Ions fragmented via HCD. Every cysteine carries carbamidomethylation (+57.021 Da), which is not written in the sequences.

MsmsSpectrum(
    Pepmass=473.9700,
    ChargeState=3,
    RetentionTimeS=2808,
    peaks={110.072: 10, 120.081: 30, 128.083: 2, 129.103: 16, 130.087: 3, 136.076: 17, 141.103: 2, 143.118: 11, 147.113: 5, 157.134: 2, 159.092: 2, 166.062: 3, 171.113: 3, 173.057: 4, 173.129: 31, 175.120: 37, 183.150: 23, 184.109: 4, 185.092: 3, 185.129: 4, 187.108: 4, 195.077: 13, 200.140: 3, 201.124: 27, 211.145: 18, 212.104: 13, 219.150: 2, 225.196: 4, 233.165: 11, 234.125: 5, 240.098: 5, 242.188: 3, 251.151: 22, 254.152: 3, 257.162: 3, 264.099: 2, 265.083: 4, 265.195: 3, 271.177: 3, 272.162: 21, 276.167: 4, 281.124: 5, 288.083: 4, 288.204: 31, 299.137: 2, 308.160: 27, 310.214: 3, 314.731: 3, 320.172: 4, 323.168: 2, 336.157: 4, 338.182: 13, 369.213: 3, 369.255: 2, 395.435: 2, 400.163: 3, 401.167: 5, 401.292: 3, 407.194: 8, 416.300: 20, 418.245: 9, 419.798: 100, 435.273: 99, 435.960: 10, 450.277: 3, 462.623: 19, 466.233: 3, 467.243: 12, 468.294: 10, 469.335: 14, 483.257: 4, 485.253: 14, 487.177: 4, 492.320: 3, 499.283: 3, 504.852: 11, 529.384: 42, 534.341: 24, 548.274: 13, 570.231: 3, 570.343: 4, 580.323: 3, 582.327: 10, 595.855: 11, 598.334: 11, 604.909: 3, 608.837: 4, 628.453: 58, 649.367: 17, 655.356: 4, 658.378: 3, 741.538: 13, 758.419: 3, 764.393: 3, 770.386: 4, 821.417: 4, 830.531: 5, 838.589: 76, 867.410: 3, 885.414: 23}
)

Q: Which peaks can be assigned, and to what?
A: a2 = 184.109; b2-17 = 195.077; y3-17(2+) = 200.140; b2 = 212.104; int SIA-18 = 254.152; y4(2+) = 265.195; y2-17 = 271.177; int SIA = 272.162; b3-18 = 281.124; y2 = 288.204; b3 = 299.137; int VPI = 310.214; y5(2+) = 314.731; int PSIA = 369.213; y3 = 416.300; y7(2+) = 419.798; y12(3+) = 435.960; b5-17 = 466.233; p-17(3+) = 468.294; y8(2+) = 469.335; b5 = 483.257; y9(2+) = 504.852; y4 = 529.384; b6 = 582.327; y11(2+) = 604.909; y5 = 628.453; y6 = 741.538; y7 = 838.589

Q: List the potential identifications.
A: NPSIAVPIVLKRL
Confidence in the match: 0.90